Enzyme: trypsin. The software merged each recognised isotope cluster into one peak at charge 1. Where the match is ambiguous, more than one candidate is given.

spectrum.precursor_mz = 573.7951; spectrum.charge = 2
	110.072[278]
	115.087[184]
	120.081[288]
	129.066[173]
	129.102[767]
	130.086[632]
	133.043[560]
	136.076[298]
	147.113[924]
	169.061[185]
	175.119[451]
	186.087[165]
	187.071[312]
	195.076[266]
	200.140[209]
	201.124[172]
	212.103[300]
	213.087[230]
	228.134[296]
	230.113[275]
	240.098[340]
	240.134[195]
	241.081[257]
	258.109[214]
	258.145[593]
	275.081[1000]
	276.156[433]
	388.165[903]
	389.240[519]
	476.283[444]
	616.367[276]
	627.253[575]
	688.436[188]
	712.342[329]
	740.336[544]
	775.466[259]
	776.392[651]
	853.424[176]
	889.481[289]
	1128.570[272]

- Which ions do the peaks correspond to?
  147.113 -> y1; 276.156 -> y2; 389.240 -> y3; 616.367 -> y5; 776.392 -> y6; 889.481 -> y7; 258.109 -> b2; 129.102 -> y1-H2O; 130.086 -> y1-NH3; 258.145 -> y2-H2O; 240.098 -> b2-H2O; 241.081 -> b2-NH3; 627.253 -> b5-H2O; 740.336 -> b6-H2O; 853.424 -> b7-H2O; 230.113 -> a2; 200.140 -> internal NI-CO; 228.134 -> internal NI; 275.081 -> internal C(cam)N; 388.165 -> internal IC(cam)N; 133.043 -> immonium C(cam)

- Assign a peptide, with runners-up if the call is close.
  #1 QEIC(cam)NILEK (prob. 99%)